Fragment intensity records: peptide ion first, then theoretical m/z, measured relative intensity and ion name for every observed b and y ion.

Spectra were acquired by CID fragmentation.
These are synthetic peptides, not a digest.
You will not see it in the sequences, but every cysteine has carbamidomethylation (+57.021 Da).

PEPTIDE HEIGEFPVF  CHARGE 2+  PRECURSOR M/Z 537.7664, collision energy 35
1. 166.086 26% y1
2. 219.111 1% b4^2
3. 265.155 3% y2
4. 267.109 2% b2
5. 357.166 2% b6^2
6. 362.207 69% y3
7. 380.193 2% b3
8. 405.693 98% b7^2
9. 437.214 2% b4
10. 455.227 100% b8^2
11. 509.276 43% y4
12. 566.257 31% b5
13. 638.318 1% y5
14. 695.340 3% y6
15. 713.325 92% b6
16. 808.424 1% y7
17. 810.378 4% b7
18. 909.446 97% b8

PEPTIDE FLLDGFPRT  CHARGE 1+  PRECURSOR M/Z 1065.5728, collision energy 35
1. 373.219 2% y3
2. 374.244 1% b3
3. 489.271 1% b4
4. 520.288 1% y4
5. 546.292 1% b5
6. 577.309 100% y5
7. 692.336 1% y6
8. 693.361 1% b6
9. 805.420 2% y7
10. 918.504 7% y8
11. 946.515 35% b8

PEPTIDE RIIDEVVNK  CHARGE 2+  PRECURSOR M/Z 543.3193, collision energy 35
1. 230.150 1% y4^2
2. 261.156 35% y2
3. 270.192 1% b2
4. 314.177 1% b5^2
5. 352.185 1% y6^2
6. 360.224 13% y3
7. 363.711 1% b6^2
8. 383.277 4% b3
9. 413.245 2% b7^2
10. 459.293 19% y4
11. 465.269 1% y8^2
12. 470.267 1% b8^2
13. 498.303 73% b4
14. 588.335 43% y5
15. 627.346 39% b5
16. 703.362 3% y6
17. 726.414 59% b6
18. 816.446 2% y7
19. 825.483 100% b7
20. 929.530 3% y8
21. 939.526 31% b8

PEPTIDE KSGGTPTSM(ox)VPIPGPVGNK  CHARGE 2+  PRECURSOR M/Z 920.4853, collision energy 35
1. 261.156 1% y2
2. 273.156 1% b3
3. 318.177 3% y3
4. 330.177 1% b4
5. 417.246 1% y4
6. 431.225 4% b5
7. 432.200 1% b9^2
8. 439.758 1% y9^2
9. 489.293 1% y10^2
10. 514.298 8% y5
11. 528.278 1% b6
12. 530.261 7% b11^2
13. 562.810 1% y11^2
14. 571.320 3% y6
15. 606.326 1% y12^2
16. 629.325 2% b7
17. 635.329 1% b13^2
18. 656.850 1% y13^2
19. 668.373 100% y7
20. 705.376 4% y14^2
21. 712.366 1% b15^2
22. 716.357 2% b8
23. 755.900 2% y15^2
24. 761.900 1% b16^2
25. 781.457 4% y8
26. 784.411 1% y16^2
27. 790.411 1% b17^2
28. 812.922 1% y17^2
29. 847.433 4% b18^2
30. 856.438 14% y18^2
31. 863.393 3% b9
32. 878.509 32% y9
33. 962.461 17% b10
34. 977.578 6% y10
35. 1059.514 1% b11
36. 1124.613 2% y11
37. 1172.598 65% b12
38. 1211.645 3% y12
39. 1269.651 1% b13
40. 1312.693 1% y13
41. 1326.672 3% b14
42. 1409.746 16% y14
43. 1423.725 1% b15
44. 1510.793 1% y15
45. 1522.793 4% b16
46. 1567.815 1% y16
47. 1579.815 1% b17
48. 1624.836 1% y17
49. 1693.858 1% b18
50. 1711.868 1% y18